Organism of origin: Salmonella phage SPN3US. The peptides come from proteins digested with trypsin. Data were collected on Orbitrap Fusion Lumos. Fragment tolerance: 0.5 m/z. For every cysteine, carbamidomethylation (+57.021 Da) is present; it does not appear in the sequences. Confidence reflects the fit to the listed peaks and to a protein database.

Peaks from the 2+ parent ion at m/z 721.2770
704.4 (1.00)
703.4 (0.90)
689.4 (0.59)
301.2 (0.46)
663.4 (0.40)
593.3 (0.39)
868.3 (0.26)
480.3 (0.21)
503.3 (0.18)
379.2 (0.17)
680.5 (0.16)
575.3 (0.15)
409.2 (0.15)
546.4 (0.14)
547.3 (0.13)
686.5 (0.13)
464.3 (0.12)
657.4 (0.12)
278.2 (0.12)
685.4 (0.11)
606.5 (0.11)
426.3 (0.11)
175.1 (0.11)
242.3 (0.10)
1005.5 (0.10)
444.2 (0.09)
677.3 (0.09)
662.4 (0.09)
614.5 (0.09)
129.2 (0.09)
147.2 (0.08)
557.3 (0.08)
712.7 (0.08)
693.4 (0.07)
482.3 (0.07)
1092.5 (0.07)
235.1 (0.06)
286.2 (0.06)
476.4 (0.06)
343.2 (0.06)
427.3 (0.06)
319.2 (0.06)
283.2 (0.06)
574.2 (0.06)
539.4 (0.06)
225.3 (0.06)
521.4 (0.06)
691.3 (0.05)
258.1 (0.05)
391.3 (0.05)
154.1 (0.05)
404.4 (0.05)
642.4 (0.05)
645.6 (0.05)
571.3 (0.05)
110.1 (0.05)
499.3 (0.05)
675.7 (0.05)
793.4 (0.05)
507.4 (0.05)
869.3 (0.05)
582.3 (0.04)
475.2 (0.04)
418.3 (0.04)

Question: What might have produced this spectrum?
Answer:
1. SM[Oxidation]DSHFQECER (confidence 99%)

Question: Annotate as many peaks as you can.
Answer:
175.1 → y1 +R
464.3 → y3 +CE
593.3 → y4 +E
868.3 → y6 +FQ
1005.5 → y7 +H
503.3 → y7(2+)
1092.5 → y8 +S
235.1 → b2 +SM[Oxidation]
574.2 → b5 +DSH
286.2 → y2-18
575.3 → y4-18
703.4 → b6-18
409.2 → a4
693.4 → a6
110.1 → immonium H
869.3 → y6 iso1